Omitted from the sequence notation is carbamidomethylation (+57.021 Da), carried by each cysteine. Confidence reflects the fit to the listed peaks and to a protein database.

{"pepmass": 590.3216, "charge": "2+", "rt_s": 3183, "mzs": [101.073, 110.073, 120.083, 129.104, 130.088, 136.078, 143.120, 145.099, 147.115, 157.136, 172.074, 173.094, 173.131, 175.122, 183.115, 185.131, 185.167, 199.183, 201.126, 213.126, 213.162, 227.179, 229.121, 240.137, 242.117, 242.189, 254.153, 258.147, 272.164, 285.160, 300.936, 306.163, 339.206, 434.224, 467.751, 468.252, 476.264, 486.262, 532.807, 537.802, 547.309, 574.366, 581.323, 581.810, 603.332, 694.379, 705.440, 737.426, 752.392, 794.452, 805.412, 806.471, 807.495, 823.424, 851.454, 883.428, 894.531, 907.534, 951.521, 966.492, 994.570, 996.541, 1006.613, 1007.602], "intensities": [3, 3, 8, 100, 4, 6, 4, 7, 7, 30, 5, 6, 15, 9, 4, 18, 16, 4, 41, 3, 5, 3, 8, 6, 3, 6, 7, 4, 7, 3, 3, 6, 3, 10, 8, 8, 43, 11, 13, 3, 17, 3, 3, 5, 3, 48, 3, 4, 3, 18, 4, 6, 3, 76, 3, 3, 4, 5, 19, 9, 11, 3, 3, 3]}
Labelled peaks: y1 +R = 175.122, y2 +M = 306.163, y3 +Q = 434.224, y4 +L = 547.309, y5 +F = 694.379, y6 +E = 823.424, y7 +K = 951.521, y7^2+ = 476.264, y8^2+ +L = 532.807, b2 +DL = 229.121, b4 +KE = 486.262, y6-H2O = 805.412, y7-NH3^2+ = 467.751, b3-H2O = 339.206, b4-H2O = 468.252, a2 = 201.126, precursor-NH3^2+ = 581.810, int(KE-H2O) = 240.137, int(LK) = 242.189, int(KE) = 258.147, imm(Q) = 101.073, imm(F) = 120.083
Proposed peptides: {"DLKEFLQMR": "99%"}
Mods: none
Formula: C52H86N14O15S
Calculated monoisotopic mass: 1178.6118 Da
Precursor error: +14.3 ppm
From protein: Threonine--tRNA ligase (thrS, A0AAW9KAG6)
Organism: Carnobacterium maltaromaticum
Precursor neutral mass: 1178.629 Da
Residues the ladder does not order: none

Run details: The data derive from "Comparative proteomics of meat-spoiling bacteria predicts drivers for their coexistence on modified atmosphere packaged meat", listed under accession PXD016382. Recorded for this sample: material: bacterial cells; medium: meat simulation medium; time: exponential growth phase. The protein sample was treated with trypsin for digestion. Spectra were recorded on Q Exactive HF-X using HCD fragmentation.